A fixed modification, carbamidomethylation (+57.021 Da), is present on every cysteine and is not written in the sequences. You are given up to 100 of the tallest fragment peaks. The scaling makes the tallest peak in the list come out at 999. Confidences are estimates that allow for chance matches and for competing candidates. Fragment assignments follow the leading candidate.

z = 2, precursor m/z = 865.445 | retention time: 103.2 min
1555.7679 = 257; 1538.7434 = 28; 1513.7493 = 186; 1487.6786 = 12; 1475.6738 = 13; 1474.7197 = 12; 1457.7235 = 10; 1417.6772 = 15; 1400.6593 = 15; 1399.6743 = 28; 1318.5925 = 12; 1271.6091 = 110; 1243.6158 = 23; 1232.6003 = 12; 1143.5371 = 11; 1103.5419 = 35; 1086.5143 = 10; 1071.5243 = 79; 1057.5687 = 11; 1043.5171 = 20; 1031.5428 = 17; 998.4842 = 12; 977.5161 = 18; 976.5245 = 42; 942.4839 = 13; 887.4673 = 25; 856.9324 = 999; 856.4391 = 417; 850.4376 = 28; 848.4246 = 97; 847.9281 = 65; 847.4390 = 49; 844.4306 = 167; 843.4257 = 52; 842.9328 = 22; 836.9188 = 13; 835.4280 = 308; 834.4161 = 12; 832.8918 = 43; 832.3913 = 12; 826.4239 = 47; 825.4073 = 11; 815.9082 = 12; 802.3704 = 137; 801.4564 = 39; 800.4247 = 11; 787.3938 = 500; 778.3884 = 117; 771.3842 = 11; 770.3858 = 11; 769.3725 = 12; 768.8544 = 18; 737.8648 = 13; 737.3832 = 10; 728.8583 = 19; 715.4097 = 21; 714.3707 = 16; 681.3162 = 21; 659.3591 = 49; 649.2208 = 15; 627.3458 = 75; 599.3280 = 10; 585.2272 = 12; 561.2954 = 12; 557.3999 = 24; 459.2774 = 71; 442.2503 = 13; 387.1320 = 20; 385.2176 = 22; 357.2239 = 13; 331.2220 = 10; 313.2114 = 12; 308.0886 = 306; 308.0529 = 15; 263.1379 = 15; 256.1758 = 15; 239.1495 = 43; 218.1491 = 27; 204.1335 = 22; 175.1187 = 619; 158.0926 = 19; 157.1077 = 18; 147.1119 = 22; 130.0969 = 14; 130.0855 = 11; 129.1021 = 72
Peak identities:
157.1077: y1-H2O
158.0926: y1-NH3
175.1187: y1
239.1495: b2-NH3
256.1758: b2
313.2114: y2-H2O
331.2220: y2
357.2239: a3
385.2176: b3
442.2503: y3-NH3
459.2774: y3
627.3458: b5
659.3591: y5
714.3707: b6
728.8583: y12-H2O²⁺
737.8648: y12²⁺
769.3725: b13-H2O²⁺
770.3858: y6-H2O
771.3842: y6-NH3
778.3884: b13²⁺
815.9082: y13²⁺
825.4073: b7-H2O
843.4257: b7
856.4391: precursor-H2O²⁺
856.9324: precursor-NH3²⁺
887.4673: y7
942.4839: b8
998.4842: y8-H2O
1071.5243: b9
1086.5143: y9-NH3
1103.5419: y9
1232.6003: y10
1243.6158: a11
1271.6091: b11
1399.6743: b12
1474.7197: y12
1538.7434: b13-NH3
1555.7679: b13
Top hit: VRELESEVEAEQRR
Confidence in the match: 0.99
Explained intensity: 56% | Backbone bonds with an ion: 12 of 13 | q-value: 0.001 | Measured neutral mass: 1728.875 Da

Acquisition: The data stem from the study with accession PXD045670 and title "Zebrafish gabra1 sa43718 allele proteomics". Sample organism: Danio rerio. Recorded for this sample: material: whole brain homogenate. Digested with trypsin. MS instrument: Q Exactive.